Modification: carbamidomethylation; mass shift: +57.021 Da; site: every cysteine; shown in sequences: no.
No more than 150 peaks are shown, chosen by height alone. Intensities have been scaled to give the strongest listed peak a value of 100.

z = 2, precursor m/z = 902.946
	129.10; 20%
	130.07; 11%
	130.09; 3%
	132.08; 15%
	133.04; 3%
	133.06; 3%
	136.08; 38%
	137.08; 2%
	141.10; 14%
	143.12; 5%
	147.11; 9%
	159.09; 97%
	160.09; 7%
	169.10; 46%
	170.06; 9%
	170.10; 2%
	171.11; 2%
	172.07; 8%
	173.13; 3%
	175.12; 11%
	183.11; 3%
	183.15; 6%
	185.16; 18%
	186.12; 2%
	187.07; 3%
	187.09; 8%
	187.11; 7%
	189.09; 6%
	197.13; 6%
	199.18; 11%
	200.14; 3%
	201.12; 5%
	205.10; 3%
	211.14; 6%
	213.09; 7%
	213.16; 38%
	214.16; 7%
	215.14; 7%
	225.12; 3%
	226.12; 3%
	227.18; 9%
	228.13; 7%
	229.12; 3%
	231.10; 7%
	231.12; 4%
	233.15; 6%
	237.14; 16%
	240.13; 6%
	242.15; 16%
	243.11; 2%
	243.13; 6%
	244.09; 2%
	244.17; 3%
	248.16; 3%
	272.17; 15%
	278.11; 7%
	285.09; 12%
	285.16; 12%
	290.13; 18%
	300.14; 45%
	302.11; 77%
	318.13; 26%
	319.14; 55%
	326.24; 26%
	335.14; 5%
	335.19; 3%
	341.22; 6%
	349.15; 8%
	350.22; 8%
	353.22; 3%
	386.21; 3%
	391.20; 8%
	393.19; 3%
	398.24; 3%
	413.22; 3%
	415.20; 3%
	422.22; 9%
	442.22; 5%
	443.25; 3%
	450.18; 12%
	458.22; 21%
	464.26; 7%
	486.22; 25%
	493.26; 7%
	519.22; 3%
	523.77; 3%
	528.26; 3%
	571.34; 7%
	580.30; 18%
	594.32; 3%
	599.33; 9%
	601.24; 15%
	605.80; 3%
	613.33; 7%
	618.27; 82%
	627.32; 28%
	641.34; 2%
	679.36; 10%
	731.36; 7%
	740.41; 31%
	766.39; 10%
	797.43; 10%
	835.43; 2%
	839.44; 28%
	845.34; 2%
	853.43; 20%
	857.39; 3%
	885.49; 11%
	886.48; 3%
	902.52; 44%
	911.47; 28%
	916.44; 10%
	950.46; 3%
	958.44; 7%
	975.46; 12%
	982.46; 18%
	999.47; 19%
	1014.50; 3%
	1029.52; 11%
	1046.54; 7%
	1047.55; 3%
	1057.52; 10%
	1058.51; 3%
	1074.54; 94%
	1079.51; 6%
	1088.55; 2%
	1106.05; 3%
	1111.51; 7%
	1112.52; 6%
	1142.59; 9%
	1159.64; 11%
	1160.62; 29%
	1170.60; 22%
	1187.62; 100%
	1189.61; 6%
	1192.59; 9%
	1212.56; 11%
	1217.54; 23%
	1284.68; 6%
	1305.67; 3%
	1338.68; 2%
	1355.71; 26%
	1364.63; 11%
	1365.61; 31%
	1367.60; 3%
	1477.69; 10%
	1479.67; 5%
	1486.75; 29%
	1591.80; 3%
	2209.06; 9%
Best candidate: VHLNYIGNYLPAMWN [very strong, 99%]
Intensity explained: 55% | Cleavages seen: 13 of 14 | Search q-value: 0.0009 | Peptide ends: one end was not made by the enzyme
Peak labels:
1187.62 → b10
159.09 → imm W
1074.54 → b9
618.27 → y5
302.11 → y2-17
319.14 → y2
169.10 → internal PA
300.14 → internal PAM
136.08 → imm Y
740.41 → b6
1486.75 → b13
627.32 → b5
911.47 → b8
1355.71 → b12
318.13 → internal MW
486.22 → internal PAMW
1170.60 → b10-17
290.13 → internal MW-28
237.14 → b2
601.24 → y5-17
141.10 → internal PA-28
450.18 → y3
285.16 → internal IGN
797.43 → b7
1057.52 → b9-17
599.33 → a5
391.20 → internal LNY
350.22 → b3
172.07 → internal GN
278.11 → internal NY
1046.54 → a9
228.13 → internal LN
464.26 → b4
731.36 → y6
160.09 → imm W+i
211.14 → internal LP
1284.68 → b11
183.15 → internal LP-28
143.12 → internal IG-28
335.14 → internal GNY
200.14 → internal LN-28
528.26 → internal HLNY
413.22 → internal LPAM
133.06 → y1
137.08 → imm Y+i
1338.68 → b12-17
170.10 → internal PA+i
171.11 → internal IG

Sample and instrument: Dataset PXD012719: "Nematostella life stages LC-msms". Sample source (organism): Nematostella vectensis. Proteins were cut into peptides with trypsin. The instrument in this experiment was Q Exactive. Note that fragments of known charge are reported as if singly charged.